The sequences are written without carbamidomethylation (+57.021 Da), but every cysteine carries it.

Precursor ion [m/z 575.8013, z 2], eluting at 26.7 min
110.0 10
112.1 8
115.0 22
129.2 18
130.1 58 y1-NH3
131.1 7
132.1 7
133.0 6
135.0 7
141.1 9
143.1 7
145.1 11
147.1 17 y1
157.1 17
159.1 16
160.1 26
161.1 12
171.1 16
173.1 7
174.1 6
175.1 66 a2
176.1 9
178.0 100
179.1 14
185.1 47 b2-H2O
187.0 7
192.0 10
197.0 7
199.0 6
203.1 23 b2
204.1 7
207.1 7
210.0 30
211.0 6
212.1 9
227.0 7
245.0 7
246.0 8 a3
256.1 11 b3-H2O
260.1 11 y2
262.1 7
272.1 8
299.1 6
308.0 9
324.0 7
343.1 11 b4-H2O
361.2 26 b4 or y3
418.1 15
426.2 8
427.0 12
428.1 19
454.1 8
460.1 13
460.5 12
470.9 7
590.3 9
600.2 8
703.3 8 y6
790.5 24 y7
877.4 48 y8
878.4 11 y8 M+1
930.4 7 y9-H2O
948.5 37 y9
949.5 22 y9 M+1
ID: TTASSQDVTLK (prob. 0.99)
Modifications: none; Formula: C47H83N13O20; Calculated mass: 1149.5877 Da; Precursor mass error: +0.3 ppm; Intensity explained: 43%; Bond coverage: 6 of 10; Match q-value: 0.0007; Measured neutral mass: 1149.588 Da; Termini: one end was not made by the enzyme; Order not shown by the fragments: Q6-T9

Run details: Proteolytic enzyme: trypsin. Peptides were fragmented with HCD. Fragments were measured at unit resolution, so match them within 0.5 m/z.